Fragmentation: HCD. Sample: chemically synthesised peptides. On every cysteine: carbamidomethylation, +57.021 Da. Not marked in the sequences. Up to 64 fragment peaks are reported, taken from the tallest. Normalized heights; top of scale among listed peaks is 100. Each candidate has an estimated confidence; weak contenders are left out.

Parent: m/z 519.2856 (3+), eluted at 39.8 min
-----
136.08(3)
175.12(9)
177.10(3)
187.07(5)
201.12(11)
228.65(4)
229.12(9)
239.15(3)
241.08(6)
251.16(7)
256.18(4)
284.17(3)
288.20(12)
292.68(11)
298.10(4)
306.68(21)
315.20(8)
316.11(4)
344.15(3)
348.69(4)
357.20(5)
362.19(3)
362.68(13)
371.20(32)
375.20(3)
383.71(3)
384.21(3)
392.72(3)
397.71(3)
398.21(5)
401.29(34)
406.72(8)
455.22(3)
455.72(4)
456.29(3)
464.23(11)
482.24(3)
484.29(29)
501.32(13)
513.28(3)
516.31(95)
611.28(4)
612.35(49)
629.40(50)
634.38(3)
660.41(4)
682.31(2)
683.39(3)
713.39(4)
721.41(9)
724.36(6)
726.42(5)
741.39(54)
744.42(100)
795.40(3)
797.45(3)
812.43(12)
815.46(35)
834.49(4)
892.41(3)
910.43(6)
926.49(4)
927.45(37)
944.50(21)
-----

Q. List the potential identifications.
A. VRDLQEADLDLLR, probability 99%

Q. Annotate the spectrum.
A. 175.12 [y1], 177.10 [b3-H2O++], 187.07 [AD internal], 201.12 [DL-CO internal], 229.12 [DL internal], 239.15 [b2-NH3], 256.18 [b2], 288.20 [y2], 298.10 [EAD-H2O internal], 306.68 [b5++], 315.20 [y5++], 316.11 [EAD internal], 344.15 [DLD internal], 362.19 [b6-H2O++], 362.68 [b6-NH3++], 371.20 [b3], 397.71 [b7-H2O++], 398.21 [b7-NH3++], 401.29 [y3], 406.72 [b7++], 455.22 [b8-H2O++], 455.72 [b8-NH3++], 456.29 [a4], 464.23 [b8++], 484.29 [b4], 513.28 [prec-H2O+++], 516.31 [y4], 612.35 [b5], 629.40 [y5], 713.39 [a6], 724.36 [b6-NH3], 726.42 [y6-H2O], 741.39 [b6], 744.42 [y6], 795.40 [b7-NH3], 797.45 [y7-H2O], 812.43 [b7], 815.46 [y7], 910.43 [b8-NH3], 926.49 [y8-H2O], 927.45 [b8], 944.50 [y8]

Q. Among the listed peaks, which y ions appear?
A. y1, y2, y3, y4, y5, y6, y7 and y8.